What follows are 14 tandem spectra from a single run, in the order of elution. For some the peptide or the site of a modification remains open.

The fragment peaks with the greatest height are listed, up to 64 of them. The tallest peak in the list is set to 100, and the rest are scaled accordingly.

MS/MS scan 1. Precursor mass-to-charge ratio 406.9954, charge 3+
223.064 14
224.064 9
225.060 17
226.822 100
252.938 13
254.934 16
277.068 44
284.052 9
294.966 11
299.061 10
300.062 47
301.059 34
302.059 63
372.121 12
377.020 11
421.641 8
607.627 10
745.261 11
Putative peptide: no reliable match

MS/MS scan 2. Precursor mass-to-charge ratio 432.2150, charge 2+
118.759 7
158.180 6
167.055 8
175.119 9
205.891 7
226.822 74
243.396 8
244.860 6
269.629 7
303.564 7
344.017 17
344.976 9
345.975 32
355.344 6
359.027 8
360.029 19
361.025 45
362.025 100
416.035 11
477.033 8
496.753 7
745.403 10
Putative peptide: unassigned

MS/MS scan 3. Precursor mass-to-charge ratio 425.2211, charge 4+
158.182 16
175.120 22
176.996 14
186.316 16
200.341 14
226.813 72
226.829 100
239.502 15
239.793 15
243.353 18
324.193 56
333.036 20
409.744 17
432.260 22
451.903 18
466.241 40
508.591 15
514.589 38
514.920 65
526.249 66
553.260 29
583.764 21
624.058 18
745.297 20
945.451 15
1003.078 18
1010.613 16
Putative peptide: no confident match

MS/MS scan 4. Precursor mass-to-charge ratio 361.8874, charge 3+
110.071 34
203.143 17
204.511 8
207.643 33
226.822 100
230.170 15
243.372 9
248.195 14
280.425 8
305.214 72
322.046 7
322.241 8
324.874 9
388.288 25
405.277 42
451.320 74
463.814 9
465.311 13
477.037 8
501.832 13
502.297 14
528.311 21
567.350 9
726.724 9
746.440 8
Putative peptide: unidentified

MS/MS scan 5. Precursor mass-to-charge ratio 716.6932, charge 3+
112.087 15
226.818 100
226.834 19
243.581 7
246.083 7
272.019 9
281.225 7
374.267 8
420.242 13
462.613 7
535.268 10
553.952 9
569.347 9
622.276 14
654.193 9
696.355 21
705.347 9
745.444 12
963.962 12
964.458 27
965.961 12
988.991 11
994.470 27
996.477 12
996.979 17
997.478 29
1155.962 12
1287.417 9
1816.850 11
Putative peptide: none found

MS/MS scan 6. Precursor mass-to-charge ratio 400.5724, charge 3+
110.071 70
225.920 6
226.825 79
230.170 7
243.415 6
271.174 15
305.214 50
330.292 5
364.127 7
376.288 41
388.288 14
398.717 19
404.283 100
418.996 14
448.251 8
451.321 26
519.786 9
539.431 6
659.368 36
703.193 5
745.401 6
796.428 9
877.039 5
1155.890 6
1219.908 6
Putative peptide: no confident match

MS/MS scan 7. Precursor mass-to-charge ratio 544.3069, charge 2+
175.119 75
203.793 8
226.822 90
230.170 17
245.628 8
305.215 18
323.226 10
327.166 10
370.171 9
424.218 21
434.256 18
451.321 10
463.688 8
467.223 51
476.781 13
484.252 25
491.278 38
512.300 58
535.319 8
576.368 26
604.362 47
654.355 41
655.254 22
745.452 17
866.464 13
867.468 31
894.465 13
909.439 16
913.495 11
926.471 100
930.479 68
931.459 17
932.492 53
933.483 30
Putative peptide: [TMTpro]-EGLPPDR
Est. probability: 30%
Not ruled out: something unlisted (70%)
What each peak is: 175.119 (y1), 467.223 (y4-17), 604.362 (b3), 654.355 (y6), 491.278 (b2), 576.368 (a3), 484.252 (y4), 434.256 (b1), 305.215 (whole tag), 913.495 (b6), 370.171 (y3-17)

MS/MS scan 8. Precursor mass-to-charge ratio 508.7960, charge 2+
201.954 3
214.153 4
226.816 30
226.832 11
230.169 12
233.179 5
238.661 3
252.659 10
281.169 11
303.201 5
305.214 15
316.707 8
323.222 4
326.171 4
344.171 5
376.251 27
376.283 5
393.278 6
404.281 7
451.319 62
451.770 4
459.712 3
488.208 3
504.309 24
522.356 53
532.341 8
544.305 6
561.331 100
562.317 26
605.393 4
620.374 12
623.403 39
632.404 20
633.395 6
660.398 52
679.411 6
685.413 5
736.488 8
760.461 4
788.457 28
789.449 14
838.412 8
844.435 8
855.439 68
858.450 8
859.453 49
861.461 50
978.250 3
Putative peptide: unidentified
Seems to contain ions of: [TMTpro]-AQGVQLTAK[TMTpro], 3+, precursor 508.65. Ions: 451.319 (y1), 504.309 (b2), 522.356 (y2), 561.331 (b3), 623.403 (y3), 660.398 (b4), 736.488 (y4), 788.457 (b5)

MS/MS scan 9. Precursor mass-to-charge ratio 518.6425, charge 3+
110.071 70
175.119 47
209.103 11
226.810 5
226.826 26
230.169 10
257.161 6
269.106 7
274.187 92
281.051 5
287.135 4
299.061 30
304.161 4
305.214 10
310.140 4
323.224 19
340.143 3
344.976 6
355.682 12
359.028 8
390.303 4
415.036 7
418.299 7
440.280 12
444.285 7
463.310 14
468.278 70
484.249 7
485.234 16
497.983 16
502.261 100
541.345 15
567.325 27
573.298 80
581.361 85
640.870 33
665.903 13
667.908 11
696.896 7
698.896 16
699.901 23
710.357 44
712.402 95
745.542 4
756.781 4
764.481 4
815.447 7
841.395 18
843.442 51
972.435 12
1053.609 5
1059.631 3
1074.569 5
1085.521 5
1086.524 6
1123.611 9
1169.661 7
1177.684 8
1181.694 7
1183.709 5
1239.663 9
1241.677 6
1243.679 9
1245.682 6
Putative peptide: not identified
Seems to contain ions of: [TMTpro]-YIMMHAPTER, 3+, precursor 518.27. Ions: 175.119 (y1), 304.161 (y2), 502.261 (y4), 573.298 (y5), 581.361 (b2), 710.357 (y6), 712.402 (b3), 841.395 (y7), 843.442 (b4), 972.435 (y8), 1085.521 (y9)

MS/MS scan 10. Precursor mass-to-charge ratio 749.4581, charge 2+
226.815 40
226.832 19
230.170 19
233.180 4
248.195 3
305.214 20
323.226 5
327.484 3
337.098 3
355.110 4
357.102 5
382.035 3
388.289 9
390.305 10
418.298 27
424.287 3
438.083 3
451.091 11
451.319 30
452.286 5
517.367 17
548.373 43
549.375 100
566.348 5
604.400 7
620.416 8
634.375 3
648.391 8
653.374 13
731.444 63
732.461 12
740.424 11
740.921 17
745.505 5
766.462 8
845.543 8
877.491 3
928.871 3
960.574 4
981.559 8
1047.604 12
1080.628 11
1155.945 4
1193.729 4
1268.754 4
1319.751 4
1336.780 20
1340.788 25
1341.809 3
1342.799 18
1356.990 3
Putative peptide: [TMTpro]-IVSQISDK[TMTpro]
Est. probability: 95%
Not ruled out: nothing close
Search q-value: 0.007 | Order not shown by the fragments: none
What each peak is: 451.319 (y1), 418.298 (b1), 305.214 (whole tag), 517.367 (b2), 653.374 (y3), 732.461 (b4), 1047.604 (b7), 1080.628 (y7), 390.305 (a1), 845.543 (b5), 766.462 (y4), 981.559 (y6), 604.400 (b3), 566.348 (y2), 877.491 (y5-17)

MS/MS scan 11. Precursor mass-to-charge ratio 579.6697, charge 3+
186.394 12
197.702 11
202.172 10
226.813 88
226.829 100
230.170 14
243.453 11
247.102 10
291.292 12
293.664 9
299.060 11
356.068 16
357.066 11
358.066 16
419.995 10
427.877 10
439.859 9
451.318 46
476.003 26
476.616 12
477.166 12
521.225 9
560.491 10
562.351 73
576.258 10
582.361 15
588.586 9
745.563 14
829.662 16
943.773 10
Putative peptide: no reliable match

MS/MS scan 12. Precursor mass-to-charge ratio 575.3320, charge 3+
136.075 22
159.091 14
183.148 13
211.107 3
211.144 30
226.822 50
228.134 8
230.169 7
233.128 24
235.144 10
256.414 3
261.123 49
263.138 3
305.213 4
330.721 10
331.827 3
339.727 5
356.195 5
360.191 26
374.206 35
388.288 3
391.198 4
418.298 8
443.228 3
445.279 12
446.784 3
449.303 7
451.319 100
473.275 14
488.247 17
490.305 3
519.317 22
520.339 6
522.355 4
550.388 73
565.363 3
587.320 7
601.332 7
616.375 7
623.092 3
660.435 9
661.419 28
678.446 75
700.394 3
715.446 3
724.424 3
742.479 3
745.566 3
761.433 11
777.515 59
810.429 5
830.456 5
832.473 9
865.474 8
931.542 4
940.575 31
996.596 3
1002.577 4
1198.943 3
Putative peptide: unidentified

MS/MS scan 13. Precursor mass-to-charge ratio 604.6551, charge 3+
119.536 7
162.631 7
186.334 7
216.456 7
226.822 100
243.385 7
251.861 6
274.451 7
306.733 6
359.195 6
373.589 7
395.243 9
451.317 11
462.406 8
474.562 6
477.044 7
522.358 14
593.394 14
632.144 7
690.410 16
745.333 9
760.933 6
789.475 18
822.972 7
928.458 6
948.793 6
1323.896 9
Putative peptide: unidentified

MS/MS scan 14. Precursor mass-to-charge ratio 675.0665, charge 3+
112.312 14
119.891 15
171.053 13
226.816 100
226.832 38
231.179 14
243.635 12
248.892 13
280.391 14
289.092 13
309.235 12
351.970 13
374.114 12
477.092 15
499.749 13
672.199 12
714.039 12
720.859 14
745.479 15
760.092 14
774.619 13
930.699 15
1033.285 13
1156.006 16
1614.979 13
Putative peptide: none found

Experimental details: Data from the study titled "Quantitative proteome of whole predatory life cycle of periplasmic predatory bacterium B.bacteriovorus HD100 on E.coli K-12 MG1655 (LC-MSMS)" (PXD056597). The sample was taken from Bdellovibrio bacteriovorus HD100. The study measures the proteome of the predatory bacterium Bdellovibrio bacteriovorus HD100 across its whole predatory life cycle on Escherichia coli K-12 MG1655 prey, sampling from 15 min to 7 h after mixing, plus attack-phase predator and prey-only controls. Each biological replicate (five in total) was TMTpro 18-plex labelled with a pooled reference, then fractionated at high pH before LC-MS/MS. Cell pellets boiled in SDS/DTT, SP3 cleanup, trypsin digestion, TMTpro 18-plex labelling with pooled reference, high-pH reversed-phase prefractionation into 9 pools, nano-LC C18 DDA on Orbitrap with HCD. Conditions of this sample: strain: HD100 and K-12 MG1655; material: cell pellet; genotype: wild type; medium: Ca/HEPES buffer. Proteolytic enzyme: trypsin. MS used: Orbitrap Fusion Lumos.